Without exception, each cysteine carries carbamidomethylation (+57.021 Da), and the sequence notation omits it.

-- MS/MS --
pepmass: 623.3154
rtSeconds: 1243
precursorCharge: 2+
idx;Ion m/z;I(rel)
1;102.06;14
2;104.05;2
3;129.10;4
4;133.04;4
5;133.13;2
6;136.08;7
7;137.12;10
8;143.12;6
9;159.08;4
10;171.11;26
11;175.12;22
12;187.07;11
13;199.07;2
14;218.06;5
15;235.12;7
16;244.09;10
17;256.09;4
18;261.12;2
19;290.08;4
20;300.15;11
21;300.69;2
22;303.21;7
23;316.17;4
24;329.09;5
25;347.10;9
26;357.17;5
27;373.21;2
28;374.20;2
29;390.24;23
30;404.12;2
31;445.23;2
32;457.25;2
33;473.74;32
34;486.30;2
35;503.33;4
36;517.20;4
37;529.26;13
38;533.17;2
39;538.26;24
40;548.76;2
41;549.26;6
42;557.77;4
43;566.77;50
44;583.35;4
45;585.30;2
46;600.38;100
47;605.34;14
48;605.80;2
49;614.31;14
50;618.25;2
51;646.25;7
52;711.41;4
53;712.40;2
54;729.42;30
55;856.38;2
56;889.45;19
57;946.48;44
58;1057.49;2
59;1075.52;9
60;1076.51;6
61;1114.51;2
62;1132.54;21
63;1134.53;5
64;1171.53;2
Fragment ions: y5+ (600.38); y10++ (566.77); y8+ (946.48); y8++ (473.74); y6+ (729.42); b2+ (171.11); y9++ (538.26); y3+ (390.24); y1+ (175.12); y10+ (1132.54); y7+ (889.45); immonium E (102.06); prec-H2O++ (614.31); y9-H2O++ (529.26); b3+ (300.15); int GE (187.07); int GEG (244.09); int EGC (347.10); y9+ (1075.52); y2+ (303.21); b6+ (646.25); a2+ (143.12); b4+ (357.17); int GC (218.06); int EGC-H2O (329.09); immonium C(cam) (133.04); y6-H2O+ (711.41); y4+ (503.33); int CE (290.08); int GE-CO (159.08); y5-NH3+ (583.35); y10-H2O++ (557.77); y7++ (445.23); y6-NH3+ (712.40); y5++ (300.69); int GEGC (404.12); y3-NH3+ (373.21); b8+ (856.38)
Putative peptide: LGEGCEPISKR
Posterior probability: 99%
Close rivals: -
Intensity explained: 85%; Bonds covered: 10 of 10; Protein match: tRNA methyltransferase 10 homolog A (TRMT10A, Q8TBZ6); Organism: Homo sapiens; Observed mass: 1244.616 Da; Order not fixed by the main ion series: none

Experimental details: The origin of the sample is Homo sapiens. Sample details: extract: whole proteome; method: triplex SILAC (light/medium/heavy), basic reversed-phase fractionation, Q Exactive; silac mix: light lenalidomide 1 uM, medium lenalidomide 10 uM, heavy DMSO; fraction: 12. Proteins were digested with trypsin. Fragment ions were generated by HCD.